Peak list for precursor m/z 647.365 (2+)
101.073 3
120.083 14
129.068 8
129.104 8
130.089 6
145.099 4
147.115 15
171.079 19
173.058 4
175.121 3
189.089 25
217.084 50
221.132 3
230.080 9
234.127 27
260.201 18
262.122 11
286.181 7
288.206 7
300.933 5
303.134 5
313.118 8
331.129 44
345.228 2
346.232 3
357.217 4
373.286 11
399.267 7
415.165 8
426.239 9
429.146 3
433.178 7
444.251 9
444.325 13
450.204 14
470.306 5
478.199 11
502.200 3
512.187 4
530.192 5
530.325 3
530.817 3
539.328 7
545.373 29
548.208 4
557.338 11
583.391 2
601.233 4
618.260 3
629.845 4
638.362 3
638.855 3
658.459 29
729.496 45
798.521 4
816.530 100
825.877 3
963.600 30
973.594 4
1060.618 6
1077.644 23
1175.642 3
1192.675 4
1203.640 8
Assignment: TDNFSAITALLK
Reliability: 0.99
PTMs: none
Calculated mass: 1292.6976 Da
Cleavages seen: 11 of 11
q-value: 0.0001
Source protein: dextransucrase (KIJ07_01180, A0ABS7V231)
Residues: 714-725
Precursor neutral mass: 1292.715 Da
Peak labels: 147.12 y1 | 260.20 y2 | 373.29 y3 | 444.33 y4 | 545.37 y5 | 658.46 y6 | 729.50 y7 | 816.53 y8 | 963.60 y9 | 1077.64 y10 | 539.33 y10^2 | 1192.68 y11 | 217.08 b2 | 331.13 b3 | 478.20 b4 | 129.10 y1-H2O | 130.09 y1-NH3 | 798.52 y8-H2O | 1060.62 y10-NH3 | 530.33 y10-H2O^2 | 530.82 y10-NH3^2 | 1175.64 y11-NH3 | 313.12 b3-H2O | 548.21 b5-NH3 | 618.26 b6-H2O | 189.09 a2 | 303.13 a3 | 450.20 a4 | 638.36 parent-H2O^2 | 638.86 parent-NH3^2 | 230.08 DN internal | 234.13 NF-CO internal | 262.12 NF internal | 286.18 AIT internal | 357.22 AITA internal | 399.27 ITAL internal | 120.08 imm. F

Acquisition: Experimental condition: material: bacterial cells; medium: meat simulation medium; time: exponential growth phase. The digestion used trypsin. Instrument: Q Exactive HF-X; fragmentation: HCD.